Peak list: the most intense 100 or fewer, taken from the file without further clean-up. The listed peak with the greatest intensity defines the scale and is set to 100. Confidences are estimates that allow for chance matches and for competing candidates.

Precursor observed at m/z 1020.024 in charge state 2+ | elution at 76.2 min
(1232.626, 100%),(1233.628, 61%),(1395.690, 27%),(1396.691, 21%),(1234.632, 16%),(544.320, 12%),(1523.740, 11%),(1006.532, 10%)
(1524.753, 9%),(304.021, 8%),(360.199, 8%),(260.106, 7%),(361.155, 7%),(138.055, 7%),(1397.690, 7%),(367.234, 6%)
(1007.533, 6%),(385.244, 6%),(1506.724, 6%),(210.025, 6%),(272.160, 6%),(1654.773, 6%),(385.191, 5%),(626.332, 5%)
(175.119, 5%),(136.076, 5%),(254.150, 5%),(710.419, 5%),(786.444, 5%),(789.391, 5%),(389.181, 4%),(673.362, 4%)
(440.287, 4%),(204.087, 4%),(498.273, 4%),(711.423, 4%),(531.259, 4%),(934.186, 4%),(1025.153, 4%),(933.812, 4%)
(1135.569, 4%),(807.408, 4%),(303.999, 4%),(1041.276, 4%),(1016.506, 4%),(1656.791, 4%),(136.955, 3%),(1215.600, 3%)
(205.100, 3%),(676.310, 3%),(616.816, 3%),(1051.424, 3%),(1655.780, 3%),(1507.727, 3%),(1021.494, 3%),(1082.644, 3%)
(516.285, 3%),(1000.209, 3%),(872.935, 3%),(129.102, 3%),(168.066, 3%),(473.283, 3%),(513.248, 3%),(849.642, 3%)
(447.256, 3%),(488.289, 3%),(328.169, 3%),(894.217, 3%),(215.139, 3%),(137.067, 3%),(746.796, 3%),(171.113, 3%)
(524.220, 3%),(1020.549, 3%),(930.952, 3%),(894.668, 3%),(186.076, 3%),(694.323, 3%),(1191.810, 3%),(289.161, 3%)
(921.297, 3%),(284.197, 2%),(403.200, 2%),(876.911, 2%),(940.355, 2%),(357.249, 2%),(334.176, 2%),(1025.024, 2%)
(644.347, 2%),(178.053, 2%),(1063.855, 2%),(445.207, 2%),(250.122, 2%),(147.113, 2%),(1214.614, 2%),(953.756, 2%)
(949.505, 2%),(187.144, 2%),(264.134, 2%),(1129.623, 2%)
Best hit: LGLTMQYPEGYLEALANR (confidence 99%)
Modified residues: none; Bond coverage: 16 of 17; From protein: E3 ubiquitin-protein ligase UHRF1 (UHRF1, Q96T88); Residues: 601-618; Organism: Homo sapiens; Neutral mass: 2038.033 Da; Residues the ladder does not order: L1-G2
Labelled peaks:
ion	m/z
imm. Y	136.076
b2	171.113
y1	175.119
int LT-CO	187.144
int LT	215.139
int GLT-H2O	254.150
int MQ	260.106
int GLT	272.160
b3	284.197
y2	289.161
int GYL	334.176
a4	357.249
y3	360.199
int TMQ	361.155
b4-H2O	367.234
b4	385.244
int QYP	389.181
int GLTM	403.200
y4	473.283
a5	488.289
b5-H2O	498.273
b5	516.285
int TMQY	524.220
y5	544.320
y11^2	616.816
b6-H2O	626.332
b6	644.347
y6	673.362
y7	786.444
b7-H2O	789.391
b7	807.408
y8	949.505
y9	1006.532
y9 13C	1007.533
y10	1135.569
y11-H2O	1214.614
y11-NH3	1215.600
y11	1232.626
y11 13C	1233.628
y11 13C2	1234.632
y12	1395.690
y12 13C	1396.691
y12 13C2	1397.690
y13-NH3	1506.724
y13-NH3 13C	1507.727
y13	1523.740
y13 13C	1524.753
y14	1654.773
y14 13C	1655.780
y14 13C2	1656.791

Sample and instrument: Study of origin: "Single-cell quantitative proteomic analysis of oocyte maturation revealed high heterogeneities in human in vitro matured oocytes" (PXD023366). This sample is of Homo sapiens origin. Experimental condition: material: oocyte (single cell); time: metaphase II; treatment: in vitro maturation. Cleaved with trypsin. Spectra from Q Exactive HF, fragmentation method HCD.